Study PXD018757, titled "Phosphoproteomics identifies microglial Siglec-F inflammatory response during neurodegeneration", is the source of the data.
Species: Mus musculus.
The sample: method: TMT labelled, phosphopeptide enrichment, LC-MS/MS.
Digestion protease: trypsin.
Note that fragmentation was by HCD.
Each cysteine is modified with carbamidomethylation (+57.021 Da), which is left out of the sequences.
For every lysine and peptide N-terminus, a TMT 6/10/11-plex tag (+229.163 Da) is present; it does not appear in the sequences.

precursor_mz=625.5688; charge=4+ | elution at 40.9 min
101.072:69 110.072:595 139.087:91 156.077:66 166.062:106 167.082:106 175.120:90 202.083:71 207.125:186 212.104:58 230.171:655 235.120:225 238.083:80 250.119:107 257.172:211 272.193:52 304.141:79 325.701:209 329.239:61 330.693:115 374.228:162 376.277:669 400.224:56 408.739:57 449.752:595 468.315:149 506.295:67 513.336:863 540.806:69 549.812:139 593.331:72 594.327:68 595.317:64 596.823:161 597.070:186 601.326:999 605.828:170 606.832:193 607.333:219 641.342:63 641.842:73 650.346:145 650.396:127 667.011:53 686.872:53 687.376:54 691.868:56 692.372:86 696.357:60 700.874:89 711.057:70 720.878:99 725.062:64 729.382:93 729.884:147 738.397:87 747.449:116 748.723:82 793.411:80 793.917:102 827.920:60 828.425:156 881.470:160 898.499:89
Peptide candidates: {"VRPNSDLSNSTGQS(+79.97)PHHK": "99%"}
Modifications: phosphorylation on S14 | Chemical formula: C96[13C]8H170N31[15N]2O36P | Calculated monoisotopic mass: 2498.2433 Da | Bond coverage: 13 of 17 | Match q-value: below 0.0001 | Organism: Mus musculus | Observed mass: 2498.246 Da | Residues whose order the peaks leave open: R2-D6
Identified fragments:
immonium Q	101.072
immonium H	110.072
NS internal	202.083
PH-CO internal	207.125
PN internal	212.104
cleaved tag	230.171
PH internal	235.120
y2++	257.172
y3++	325.701
b1	329.239
y4++	374.228
y1	376.277
y5-H3PO4++	408.739
b6++	449.752
b2-NH3	468.315
b7++	506.295
y2	513.336
b8-H2O++	540.806
b8++	549.812
y9-H3PO4++	595.317
b9++	606.832
b9++ 13C	607.333
b10-H2O++	641.342
b10-H2O++ 13C	641.842
b10++	650.346
y3	650.396
b11-H2O++	691.868
b11-H2O++ 13C	692.372
b11++	700.874
b12++	729.382
b12++ 13C	729.884
y4	747.449
b13++	793.411
b13++ 13C	793.917
b14-H3PO4++	827.920
b6-NH3	881.470
b6	898.499